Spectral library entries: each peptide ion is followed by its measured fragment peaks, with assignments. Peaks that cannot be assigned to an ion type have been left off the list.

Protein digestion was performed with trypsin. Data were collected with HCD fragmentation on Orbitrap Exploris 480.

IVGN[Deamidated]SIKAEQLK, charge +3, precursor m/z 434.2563
-----
    129.103 58.7 "y1-18"
    130.087 15.1 "y1-17"
    147.114 31.6 "y1"
    185.166 49.4 "a2"
    260.090 8.7 "GN[Deamidated]S internal"
    260.197 8.4 "y2"
    458.776 11.8 "y8(2+)"
    516.287 7.2 "y9(2+)"
    544.803 100.0 "y10(2+)"
    588.333 38.9 "y5"
    594.340 64.4 "y11(2+)"
    716.432 41.8 "y6"
    916.563 8.9 "y8"
-----
Reliability: 98%